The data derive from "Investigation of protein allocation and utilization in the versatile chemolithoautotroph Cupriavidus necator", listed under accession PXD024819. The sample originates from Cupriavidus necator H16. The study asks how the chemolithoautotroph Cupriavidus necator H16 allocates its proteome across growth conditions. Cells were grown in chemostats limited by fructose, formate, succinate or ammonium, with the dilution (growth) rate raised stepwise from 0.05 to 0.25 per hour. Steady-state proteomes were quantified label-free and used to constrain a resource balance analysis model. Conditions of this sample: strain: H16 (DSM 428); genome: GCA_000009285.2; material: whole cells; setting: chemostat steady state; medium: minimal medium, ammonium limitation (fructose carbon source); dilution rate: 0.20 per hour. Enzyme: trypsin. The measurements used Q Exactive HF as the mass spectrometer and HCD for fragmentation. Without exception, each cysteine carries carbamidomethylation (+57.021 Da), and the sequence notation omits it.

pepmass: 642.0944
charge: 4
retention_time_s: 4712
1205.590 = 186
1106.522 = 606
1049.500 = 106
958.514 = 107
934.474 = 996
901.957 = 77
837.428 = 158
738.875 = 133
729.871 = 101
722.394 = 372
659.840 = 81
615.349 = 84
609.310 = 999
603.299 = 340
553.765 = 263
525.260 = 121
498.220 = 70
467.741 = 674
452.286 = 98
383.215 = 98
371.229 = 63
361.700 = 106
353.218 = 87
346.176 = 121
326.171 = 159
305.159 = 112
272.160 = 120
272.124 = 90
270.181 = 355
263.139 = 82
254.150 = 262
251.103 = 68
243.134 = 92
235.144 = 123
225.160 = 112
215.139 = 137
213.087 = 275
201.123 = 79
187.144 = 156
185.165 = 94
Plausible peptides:
1) GLVYSIIETLGTLVGDPDLPEHAR (fairly confident)
Modified residues: none; Chemical formula: C115H185N29O37; Mass error: -0.0 ppm; Intensity explained: 90%; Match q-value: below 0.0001; Order not fixed by the main ion series: G1-V3, Y4-L10, G11-T12, P20-E21, H22-R24
Marked peaks:
  383.215 y_3+
  609.310 y_5+
  305.159 y_5++
  722.394 y_6+
  361.700 y_6++
  837.428 y_7+
  934.474 y_8+
  467.741 y_8++
  1049.500 y_9+
  1106.522 y_10+
  553.765 y_10++
  1205.590 y_11+
  603.299 y_11++
  659.840 y_12++
  738.875 y_14++
  270.181 b_3+
  729.871 y_14-H2O++
  901.957 y_17-NH3++
  615.349 b_6-H2O+
  187.144 internal TL-CO
  201.123 internal SI
  213.087 internal DP
  215.139 internal TL
  235.144 internal VY-CO
  243.134 internal IE
  251.103 internal YS
  254.150 internal TLG-H2O
  263.139 internal VY
  272.124 internal VGD
  272.160 internal TLG
  326.171 internal PDL
  371.229 internal GTLV